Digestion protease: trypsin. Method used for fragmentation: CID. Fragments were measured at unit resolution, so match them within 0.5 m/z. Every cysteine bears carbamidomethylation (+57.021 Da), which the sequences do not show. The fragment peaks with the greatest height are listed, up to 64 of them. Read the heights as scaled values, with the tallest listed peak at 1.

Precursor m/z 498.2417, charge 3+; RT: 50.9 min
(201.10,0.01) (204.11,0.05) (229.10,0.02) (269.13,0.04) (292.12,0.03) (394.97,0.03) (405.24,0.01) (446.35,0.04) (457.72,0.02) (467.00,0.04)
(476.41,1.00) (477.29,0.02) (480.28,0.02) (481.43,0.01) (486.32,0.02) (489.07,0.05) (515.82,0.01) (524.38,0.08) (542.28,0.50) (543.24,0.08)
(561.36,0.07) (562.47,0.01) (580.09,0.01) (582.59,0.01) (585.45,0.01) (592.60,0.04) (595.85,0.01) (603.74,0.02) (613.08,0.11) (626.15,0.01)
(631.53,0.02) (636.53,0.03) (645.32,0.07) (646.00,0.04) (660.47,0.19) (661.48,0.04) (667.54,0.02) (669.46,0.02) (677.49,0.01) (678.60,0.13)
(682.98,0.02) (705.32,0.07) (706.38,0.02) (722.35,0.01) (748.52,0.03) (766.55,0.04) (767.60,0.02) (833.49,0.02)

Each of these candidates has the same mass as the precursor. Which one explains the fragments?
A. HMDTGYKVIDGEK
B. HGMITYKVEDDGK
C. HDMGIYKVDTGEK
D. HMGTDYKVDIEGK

Answer: D
The number of matched b and y ions is 11 for A, 4 for B, 1 for C and 15 for D.

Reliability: 99%
Peak annotations: 204.11: y2; 446.35: y4; 561.36: y5; 660.47: y6; 394.97: y7++; 476.41: y8++; 613.08: y11++; 678.60: y12++; 269.13: b2; 542.28: b5; 705.32: b6; 467.00: b8++; 645.32: b11++; 636.53: b11-H2O++; 562.47: y5 isotope; 661.48: y6 isotope; 706.38: b6 isotope